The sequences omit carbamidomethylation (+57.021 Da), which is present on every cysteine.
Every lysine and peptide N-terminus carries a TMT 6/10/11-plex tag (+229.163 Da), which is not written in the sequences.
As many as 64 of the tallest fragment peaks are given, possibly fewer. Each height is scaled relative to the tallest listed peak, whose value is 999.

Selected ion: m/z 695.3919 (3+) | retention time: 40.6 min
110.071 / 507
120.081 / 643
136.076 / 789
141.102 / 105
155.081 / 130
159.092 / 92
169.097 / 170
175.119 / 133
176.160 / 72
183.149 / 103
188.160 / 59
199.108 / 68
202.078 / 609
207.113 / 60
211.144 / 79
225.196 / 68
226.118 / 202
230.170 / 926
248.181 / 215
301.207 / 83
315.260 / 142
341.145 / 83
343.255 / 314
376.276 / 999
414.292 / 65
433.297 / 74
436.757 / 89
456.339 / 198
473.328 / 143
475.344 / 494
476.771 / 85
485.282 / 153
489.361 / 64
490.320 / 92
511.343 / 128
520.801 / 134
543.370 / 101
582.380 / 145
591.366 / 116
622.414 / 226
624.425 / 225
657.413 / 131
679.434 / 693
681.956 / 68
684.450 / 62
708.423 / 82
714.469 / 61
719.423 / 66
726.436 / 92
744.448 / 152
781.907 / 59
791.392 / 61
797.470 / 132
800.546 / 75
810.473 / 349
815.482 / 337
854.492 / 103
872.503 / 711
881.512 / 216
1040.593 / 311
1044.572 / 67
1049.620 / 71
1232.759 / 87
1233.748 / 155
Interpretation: LLSNSAGPAYAMGFVK
Assignment confidence: almost certain
PTMs: only the fixed ones | Chemical formula: C90[13C]8H156N20[15N]2O25S | Calculated mass: 2083.1542 Da | Mass error: -0.1 ppm | Share of listed intensity explained: 66% | Measured neutral mass: 2083.154 Da
Peak annotations: 120.081 [imm. F]; 136.076 [imm. Y]; 141.102 [internal PA-CO]; 155.081 [internal GP]; 169.097 [internal PA]; 226.118 [internal AGP]; 230.170 [intact tag]; 315.260 [a1]; 343.255 [b1]; 376.276 [y1]; 456.339 [b2]; 475.344 [y2]; 543.370 [b3]; 622.414 [y3]; 657.413 [b4]; 679.434 [y4]; 726.436 [b5-H2O]; 744.448 [b5]; 797.470 [b6-H2O]; 810.473 [y5]; 815.482 [b6]; 854.492 [b7-H2O]; 872.503 [b7]; 881.512 [y6]; 1040.593 [b9]; 1044.572 [y7]

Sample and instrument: Source species: Chryseobacterium sp. P567. Sample details: strain: WX1; material: cells; time: 24 h; medium: doxycycline degradation medium. Protease for the digest: trypsin. Instrument: Orbitrap Exploris 480, HCD.